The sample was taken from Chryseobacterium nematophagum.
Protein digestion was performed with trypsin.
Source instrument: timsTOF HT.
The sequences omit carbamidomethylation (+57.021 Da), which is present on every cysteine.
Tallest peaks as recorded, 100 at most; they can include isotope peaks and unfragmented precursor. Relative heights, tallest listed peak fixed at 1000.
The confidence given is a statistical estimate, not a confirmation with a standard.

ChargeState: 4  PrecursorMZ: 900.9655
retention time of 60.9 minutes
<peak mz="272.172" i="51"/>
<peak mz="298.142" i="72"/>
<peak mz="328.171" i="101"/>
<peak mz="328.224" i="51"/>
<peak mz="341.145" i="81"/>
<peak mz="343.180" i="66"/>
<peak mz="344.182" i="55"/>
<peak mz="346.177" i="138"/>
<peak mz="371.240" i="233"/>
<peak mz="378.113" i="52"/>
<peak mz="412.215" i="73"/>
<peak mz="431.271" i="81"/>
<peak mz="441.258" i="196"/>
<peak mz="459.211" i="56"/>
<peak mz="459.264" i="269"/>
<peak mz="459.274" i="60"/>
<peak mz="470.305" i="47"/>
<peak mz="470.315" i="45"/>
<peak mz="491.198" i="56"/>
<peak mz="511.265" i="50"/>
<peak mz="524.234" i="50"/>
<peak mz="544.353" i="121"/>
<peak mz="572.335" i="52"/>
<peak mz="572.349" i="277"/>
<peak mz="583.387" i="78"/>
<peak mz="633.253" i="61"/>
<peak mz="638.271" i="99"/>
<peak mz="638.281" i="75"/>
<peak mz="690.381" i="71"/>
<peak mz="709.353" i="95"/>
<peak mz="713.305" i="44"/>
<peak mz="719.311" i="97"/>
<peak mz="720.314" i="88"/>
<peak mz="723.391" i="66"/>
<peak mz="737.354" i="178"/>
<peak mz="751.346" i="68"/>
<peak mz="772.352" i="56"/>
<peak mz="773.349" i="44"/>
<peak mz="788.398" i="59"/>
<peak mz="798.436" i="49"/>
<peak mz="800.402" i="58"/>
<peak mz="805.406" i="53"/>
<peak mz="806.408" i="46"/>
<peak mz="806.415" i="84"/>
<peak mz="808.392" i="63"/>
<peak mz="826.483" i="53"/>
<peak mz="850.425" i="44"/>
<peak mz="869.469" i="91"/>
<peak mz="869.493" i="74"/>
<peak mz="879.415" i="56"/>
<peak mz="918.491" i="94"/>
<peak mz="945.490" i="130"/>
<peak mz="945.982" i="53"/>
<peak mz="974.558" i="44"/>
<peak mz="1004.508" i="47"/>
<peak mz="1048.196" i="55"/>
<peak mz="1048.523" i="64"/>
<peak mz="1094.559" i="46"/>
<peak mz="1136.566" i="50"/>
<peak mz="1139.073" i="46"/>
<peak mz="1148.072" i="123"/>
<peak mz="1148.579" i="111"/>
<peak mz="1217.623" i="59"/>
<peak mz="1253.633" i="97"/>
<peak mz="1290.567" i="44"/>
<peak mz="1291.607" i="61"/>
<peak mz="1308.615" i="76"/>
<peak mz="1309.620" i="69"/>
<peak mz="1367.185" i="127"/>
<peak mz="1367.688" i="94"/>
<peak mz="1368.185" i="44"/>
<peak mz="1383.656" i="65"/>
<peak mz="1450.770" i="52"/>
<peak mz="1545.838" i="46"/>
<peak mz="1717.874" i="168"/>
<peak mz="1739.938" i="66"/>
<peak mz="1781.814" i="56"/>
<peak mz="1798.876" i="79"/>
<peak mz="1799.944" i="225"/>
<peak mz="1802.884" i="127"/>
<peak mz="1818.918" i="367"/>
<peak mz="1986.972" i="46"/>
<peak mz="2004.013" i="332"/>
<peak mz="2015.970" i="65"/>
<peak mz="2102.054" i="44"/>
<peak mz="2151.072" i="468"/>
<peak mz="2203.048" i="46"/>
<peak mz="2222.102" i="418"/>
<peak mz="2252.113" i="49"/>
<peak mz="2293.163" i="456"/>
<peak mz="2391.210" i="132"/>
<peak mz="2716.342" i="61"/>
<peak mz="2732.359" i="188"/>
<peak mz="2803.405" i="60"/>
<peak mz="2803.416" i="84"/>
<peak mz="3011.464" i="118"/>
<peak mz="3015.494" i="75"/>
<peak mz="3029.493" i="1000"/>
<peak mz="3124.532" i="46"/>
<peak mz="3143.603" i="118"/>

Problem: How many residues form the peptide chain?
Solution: It contains 33 residues.

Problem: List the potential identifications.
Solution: MITIIPEAPENVAAFNATGDVTKEDFENLVVPR
Probability correct: 0.99

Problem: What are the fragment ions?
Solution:
  272.172 y2
  298.142 int PEA
  328.171 b3-H2O
  328.224 int ITI
  341.145 int PEN
  346.177 b3
  371.240 y3
  431.271 a4
  441.258 b4-H2O
  459.264 b4
  470.305 y4
  524.234 int PEAPE
  544.353 a5
  572.349 b5
  583.387 y5
  638.281 int PEAPEN
  798.436 b7
  826.483 y7
  850.425 y15-H2O++
  869.469 b8
  945.490 y17++
  1048.196 y29+++
  1048.523 y29+++ isotope
  1217.623 y10
  1253.633 y23++
  1450.770 b14
  1545.838 y13
  1717.874 y15
  1818.918 y16
  1986.972 y18-NH3
  2004.013 y18
  2151.072 y19
  2222.102 y20
  2293.163 y21
  2732.359 y25
  2803.405 y26
  3011.464 y28-H2O
  3029.493 y28
  3124.532 y29-H2O

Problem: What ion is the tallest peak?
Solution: mz=3029.493; ion=y28; description=the last 28 residues (PEAPENVAAFNATGDVTKEDFENLVVPR), charge 1+